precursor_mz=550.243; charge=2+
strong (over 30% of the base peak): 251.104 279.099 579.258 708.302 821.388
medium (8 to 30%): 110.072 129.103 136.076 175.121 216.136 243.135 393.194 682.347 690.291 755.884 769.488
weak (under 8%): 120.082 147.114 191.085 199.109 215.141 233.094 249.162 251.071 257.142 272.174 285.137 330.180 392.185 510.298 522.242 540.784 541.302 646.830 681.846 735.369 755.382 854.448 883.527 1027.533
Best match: DYIEGESMR (0.99)
Formula: C45H70N12O18S
Measured neutral mass: 1098.471 Da
Residues the ladder does not order: D1-Y2, S7-M8
Fragment annotation: imm Y (136.076), y1 (175.121), int(IE-CO) (215.141), int(IE) (243.135), a2 (251.104), b2 (279.099), b3 (392.185), y3 (393.194), y4 (522.242), y5 (579.258), y6-H2O (690.291), y6 (708.302), y7 (821.388)

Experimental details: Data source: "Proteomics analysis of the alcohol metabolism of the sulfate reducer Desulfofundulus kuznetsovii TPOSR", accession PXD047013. Material from Desulfofundulus sp. TPOSR was analysed. Experimental condition: strain: TPOSR (DSM 110707); genome: GCF_011393055.1; material: cells; treatment: methanol (20 mM) as electron donor; time: mid-exponential phase. Protease for the digest: trypsin. The spectra come from Orbitrap Exploris 480, and fragmentation was by HCD.